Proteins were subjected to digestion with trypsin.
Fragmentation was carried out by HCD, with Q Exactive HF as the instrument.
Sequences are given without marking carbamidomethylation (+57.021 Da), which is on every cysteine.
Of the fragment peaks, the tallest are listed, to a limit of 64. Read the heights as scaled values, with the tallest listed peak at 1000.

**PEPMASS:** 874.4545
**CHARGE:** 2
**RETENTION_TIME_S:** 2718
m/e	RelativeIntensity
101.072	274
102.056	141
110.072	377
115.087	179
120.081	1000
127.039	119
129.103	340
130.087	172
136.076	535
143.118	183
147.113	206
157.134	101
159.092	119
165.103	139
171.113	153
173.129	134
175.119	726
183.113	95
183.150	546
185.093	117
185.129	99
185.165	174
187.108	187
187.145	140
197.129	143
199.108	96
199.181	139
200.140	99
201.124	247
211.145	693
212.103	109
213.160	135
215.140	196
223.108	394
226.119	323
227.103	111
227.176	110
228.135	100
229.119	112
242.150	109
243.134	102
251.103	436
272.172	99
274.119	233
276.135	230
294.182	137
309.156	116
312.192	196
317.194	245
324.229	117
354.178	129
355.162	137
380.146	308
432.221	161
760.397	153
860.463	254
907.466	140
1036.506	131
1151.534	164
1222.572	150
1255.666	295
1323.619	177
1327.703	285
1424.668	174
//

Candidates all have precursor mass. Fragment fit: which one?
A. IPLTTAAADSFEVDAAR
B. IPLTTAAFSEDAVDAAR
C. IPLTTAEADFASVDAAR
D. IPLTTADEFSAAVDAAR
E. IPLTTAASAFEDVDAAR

Chosen: D (IPLTTADEFSAAVDAAR). Matches (b and y ions) = 9 for A, 9 for B, 9 for C, 12 for D and 9 for E.

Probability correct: 0.99
Peaks accounted for: 175.119 y1, 317.194 y3, 432.221 y4, 760.397 y8, 907.466 y9, 1036.506 y10, 1151.534 y11, 1222.572 y12, 1323.619 y13, 1424.668 y14, 211.145 b2, 324.229 b3, 183.150 a2, 242.150 internal-AAV, 294.182 internal-PLT-H2O, 312.192 internal-PLT, 102.056 imm E, 120.081 imm F